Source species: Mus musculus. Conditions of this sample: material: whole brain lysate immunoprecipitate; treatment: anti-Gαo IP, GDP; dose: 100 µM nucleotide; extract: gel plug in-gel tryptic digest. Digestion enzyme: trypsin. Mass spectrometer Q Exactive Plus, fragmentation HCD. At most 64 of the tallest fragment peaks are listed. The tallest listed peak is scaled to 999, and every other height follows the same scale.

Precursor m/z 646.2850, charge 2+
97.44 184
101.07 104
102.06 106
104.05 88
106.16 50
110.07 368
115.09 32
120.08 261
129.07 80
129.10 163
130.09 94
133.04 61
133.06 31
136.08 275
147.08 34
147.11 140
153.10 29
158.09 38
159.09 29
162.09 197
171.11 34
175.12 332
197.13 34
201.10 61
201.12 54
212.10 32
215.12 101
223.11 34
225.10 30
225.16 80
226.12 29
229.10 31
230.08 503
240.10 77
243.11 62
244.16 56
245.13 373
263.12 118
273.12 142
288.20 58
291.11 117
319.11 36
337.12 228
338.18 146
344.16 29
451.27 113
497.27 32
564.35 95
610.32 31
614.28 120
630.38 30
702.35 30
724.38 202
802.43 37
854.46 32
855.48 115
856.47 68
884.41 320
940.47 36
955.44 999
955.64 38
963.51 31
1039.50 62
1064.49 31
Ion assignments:
- 955.44: y7
- 175.12: y1
- 884.41: y6
- 136.08: imm Y
- 337.12: b2
- 724.38: y5
- 162.09: a1
- 338.18: y2
- 273.12: b2-CH4SO
- 614.28: parent-CH4SO^2
- 451.27: y3
- 564.35: y4
- 104.05: imm M
- 133.04: imm C(cam)
- 158.09: y1-NH3
- 319.11: b2-H2O
- 344.16: b3-CH4SO
Putative IDs:
  (+26.02)-YM(+15.99)AC(+57.02)C(+57.02)LLYR - 85%
  other - 15%
Calculated monoisotopic mass: 1290.5559 Da; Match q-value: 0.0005; Precursor neutral mass: 1290.555 Da; Residues the ladder does not order: Y1-M2